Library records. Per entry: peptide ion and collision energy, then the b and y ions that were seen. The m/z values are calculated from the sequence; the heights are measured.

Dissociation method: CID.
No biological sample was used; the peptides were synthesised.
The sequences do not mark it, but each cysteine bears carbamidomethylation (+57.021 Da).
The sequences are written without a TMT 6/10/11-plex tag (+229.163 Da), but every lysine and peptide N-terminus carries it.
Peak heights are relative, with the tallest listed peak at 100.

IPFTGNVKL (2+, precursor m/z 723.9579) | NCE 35
343.254 34 b1
489.360 6 y2
552.834 8 y8²⁺
587.375 2 b3
588.428 3 y3
658.411 15 b8²⁺
688.423 2 b4
702.471 3 y4
759.493 5 y5
859.488 2 b6
860.540 7 y6
958.556 2 b7
1007.609 2 y7
1104.661 100 y8

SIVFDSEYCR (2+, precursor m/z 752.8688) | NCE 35
317.202 11 b1
335.150 1 y2
430.286 16 b2
498.213 21 y3
529.355 19 b3
627.255 2 y4
676.423 10 b4
714.288 100 y5
791.450 87 b5
829.315 9 y6
878.482 5 b6
976.383 17 y7
1007.525 23 b7
1075.451 17 y8
1170.588 8 b8
1188.535 9 y9
1330.619 4 b9

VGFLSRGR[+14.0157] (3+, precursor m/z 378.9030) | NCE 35
189.135 15 y1
201.632 3 y3²⁺
245.148 5 y4²⁺
246.156 16 y2
301.690 12 y5²⁺
329.239 6 b1
375.224 2 y6²⁺
386.260 19 b2
402.257 2 y3
403.735 21 y7²⁺
445.276 12 b6²⁺
473.787 22 b7²⁺
489.289 100 y4
533.328 61 b3
602.373 1 y5
646.413 11 b4
733.445 4 b5

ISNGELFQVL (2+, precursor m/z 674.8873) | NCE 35
231.170 14 y2
343.254 14 b1
359.229 14 y3
506.297 21 y4
544.329 100 b3
601.351 21 b4
619.381 36 y5
730.393 21 b5
843.477 50 b6
990.546 36 b7
1118.604 36 b8

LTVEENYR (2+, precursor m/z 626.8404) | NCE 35
338.182 11 y2
343.254 43 b1
355.659 1 y5²⁺
444.302 28 b2
452.225 81 y3
543.370 38 b3
581.268 71 y4
672.413 100 b4
710.310 18 y5
801.456 87 b5
809.379 27 y6
910.427 86 y7
915.498 66 b6
1078.562 25 b7

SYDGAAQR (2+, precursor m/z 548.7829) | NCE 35
175.119 6 y1
317.202 4 b1
374.215 2 y3
445.252 2 y4
480.266 5 b2
502.273 100 y5
595.292 98 b3
617.300 4 y6
652.314 6 b4
723.351 21 b5
780.363 6 y7
794.388 18 b6
922.447 16 b7

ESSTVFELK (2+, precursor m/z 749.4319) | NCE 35
359.213 40 b1
376.276 88 y1
446.245 19 b2
483.297 2 y6²⁺
489.360 89 y2
526.813 3 y7²⁺
533.277 18 b3
570.329 4 y8²⁺
618.402 37 y3
634.325 41 b4
733.393 100 b5
765.471 93 y4
864.539 34 y5
880.461 40 b6
965.587 32 y6
1009.504 92 b7
1052.619 25 y7
1122.588 48 b8
1139.651 61 y8

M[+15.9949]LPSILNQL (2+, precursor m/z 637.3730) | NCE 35
260.160 11 y2
374.203 27 y3
377.206 7 b1
487.287 36 y4
490.290 47 b2
587.342 36 b3
600.372 29 y5
674.374 16 b4
784.456 24 y7
787.459 96 b5
897.540 4 y8
900.543 100 b6
1014.586 36 b7

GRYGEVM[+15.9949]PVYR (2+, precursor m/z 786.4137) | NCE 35
287.192 4 b1
338.182 12 y2
341.173 1 y5²⁺
390.707 1 y6²⁺
396.714 5 b5²⁺
437.251 3 y3
443.293 42 b2
446.248 10 b6²⁺
455.229 3 y7²⁺
519.766 10 b7²⁺
534.303 42 y4
565.271 1 y9²⁺
568.292 4 b8²⁺
606.356 8 b3
617.826 23 b9²⁺
643.322 5 y10²⁺
663.378 30 b4
681.339 17 y5
699.358 44 b10²⁺
780.407 13 y6
792.420 100 b5
891.489 21 b6
909.450 5 y7
966.471 13 y8
1038.524 22 b7
1129.535 31 y9
1234.645 8 b9
1285.636 1 y10
1397.708 43 b10

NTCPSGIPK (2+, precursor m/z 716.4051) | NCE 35
376.276 30 y1
473.328 100 y2
544.802 30 y8²⁺
605.291 30 b3
643.434 10 y4
827.519 40 y6
846.398 20 b6
959.482 60 b7
987.549 10 y7

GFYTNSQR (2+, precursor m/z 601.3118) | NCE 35
175.119 25 y1
252.630 4 y4²⁺
287.192 33 b1
303.178 17 y2
384.685 4 y6²⁺
390.210 12 y3
434.260 92 b2
504.252 29 y4
698.371 83 b4
768.363 62 y6
812.414 100 b5
899.446 62 b6
915.432 50 y7
1027.505 79 b7